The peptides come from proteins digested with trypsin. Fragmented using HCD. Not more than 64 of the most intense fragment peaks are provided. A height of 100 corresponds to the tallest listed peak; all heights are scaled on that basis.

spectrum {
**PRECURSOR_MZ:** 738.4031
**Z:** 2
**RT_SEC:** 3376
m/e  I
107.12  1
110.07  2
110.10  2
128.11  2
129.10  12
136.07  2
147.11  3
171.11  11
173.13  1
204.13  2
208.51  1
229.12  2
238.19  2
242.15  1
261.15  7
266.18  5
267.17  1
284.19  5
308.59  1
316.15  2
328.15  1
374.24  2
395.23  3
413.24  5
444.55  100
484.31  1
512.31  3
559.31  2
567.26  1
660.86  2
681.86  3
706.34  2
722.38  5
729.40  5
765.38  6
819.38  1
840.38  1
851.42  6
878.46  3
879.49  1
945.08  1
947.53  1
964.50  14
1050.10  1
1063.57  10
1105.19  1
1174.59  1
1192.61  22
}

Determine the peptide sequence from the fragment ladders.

Taking the precursor at m/z 738.4031 with its charge of 2+, we get a neutral mass of 1474.792 Da.

y ladder, starting at 19.018 for water plus a proton, read from the C-terminus:
y1 147.11: +128.09 = K
y2 204.13: +57.02 = G
y3 261.15: +57.02 = G
y4 374.24: +113.09 = L/I
y6 559.31: +185.07 = possibly A + N, or G + Q (order not shown)
y7 722.38: +163.07 = Y
y8 851.42: +129.04 = E
y9 964.50: +113.08 = L/I
y10 1063.57: +99.07 = V
y11 1192.61: +129.04 = E
From the final y ion to the full peptide (MH+): 283.19 = a stretch that the mass alone does not identify

b series, N-terminal residue first, counted from a proton (1.007):
b(n) 284.19: +283.18 = a stretch that the mass alone does not identify
b(n) 413.24: +129.05 = E
b(n) 512.31: +99.07 = V

Together the steps give [283.18 Da]EVLEY[185.07 Da]LGGK, with each open stretch written as its mass. Read L as L or I.

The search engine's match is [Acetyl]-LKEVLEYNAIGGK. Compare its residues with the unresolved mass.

Gap 283.18 -> [Acetyl]-LK (283.190)
Gap 185.07 -> NA (185.080)
Its calculated mass is 1474.803 Da, and the precursor gives 1474.792.

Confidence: 99%
Matched peaks:
- 128.11: a1
- 129.10: y1-H2O
- 136.07: Y immonium
- 147.11: y1
- 204.13: y2
- 261.15: y3
- 266.18: b2-H2O
- 267.17: b2-NH3
- 284.19: b2
- 374.24: y4
- 395.23: b3-H2O
- 413.24: b3
- 484.31: a4
- 512.31: b4
- 559.31: y6
- 660.86: y12^2+
- 722.38: y7
- 729.40: precursor-H2O^2+
- 851.42: y8
- 964.50: y9
- 1063.57: y10
- 1192.61: y11